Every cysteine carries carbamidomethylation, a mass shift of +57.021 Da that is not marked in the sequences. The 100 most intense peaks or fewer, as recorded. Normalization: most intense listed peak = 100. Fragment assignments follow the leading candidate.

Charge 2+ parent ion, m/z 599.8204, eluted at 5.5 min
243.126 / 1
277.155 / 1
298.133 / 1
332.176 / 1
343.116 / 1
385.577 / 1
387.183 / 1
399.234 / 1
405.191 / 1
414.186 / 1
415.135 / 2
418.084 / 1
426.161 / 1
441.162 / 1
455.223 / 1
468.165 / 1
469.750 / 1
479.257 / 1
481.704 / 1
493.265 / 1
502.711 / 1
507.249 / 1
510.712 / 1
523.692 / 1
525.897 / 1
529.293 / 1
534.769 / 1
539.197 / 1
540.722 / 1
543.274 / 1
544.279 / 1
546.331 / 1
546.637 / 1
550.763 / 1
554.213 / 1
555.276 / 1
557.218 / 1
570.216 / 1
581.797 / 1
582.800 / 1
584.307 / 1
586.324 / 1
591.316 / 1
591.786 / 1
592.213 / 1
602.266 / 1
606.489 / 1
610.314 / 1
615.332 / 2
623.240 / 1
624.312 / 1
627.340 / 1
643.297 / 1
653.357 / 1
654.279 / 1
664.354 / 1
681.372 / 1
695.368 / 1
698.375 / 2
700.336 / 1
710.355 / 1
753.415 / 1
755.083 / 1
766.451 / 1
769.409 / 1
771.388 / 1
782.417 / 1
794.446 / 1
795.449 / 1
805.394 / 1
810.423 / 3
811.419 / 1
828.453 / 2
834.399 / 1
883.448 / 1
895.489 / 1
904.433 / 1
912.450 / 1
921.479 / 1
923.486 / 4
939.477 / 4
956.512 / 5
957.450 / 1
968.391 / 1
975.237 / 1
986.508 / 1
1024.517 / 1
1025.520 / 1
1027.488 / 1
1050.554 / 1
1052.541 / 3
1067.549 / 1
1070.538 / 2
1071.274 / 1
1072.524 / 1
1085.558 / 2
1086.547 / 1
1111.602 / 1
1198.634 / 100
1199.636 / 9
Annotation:
ion	m/z
y3	405.191
y5	615.332
y7	828.453
y8	956.512
y9	1085.558
y9++	543.274
b5	584.307
b6	681.372
b7	794.446
b8	923.486
b9	1052.541
y3-H2O	387.183
y6-H2O	753.415
y8-NH3	939.477
y8-H2O++	469.750
y9-H2O	1067.549
y9-NH3++	534.769
b6-H2O++	332.176
a7	766.451
a8	895.489
precursor-NH3++	591.316
precursor	1198.634
b7 M+1	795.449
precursor M+1	1199.636
Best hit: IEQGRPLEEK [99%]
Elemental formula: C51H87N15O18
From protein: Septin-type G domain-containing protein (PDIGIT_LOCUS218, A0A9W4TZ78)
Position in protein: 418-427

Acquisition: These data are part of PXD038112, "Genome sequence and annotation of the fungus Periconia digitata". Sample origin: Periconia digitata. The sample: strain: Y3 (CNCM I-4278); material: mycelium. The proteins were cleaved with trypsin. Measurements were performed with timsTOF Pro as the instrument.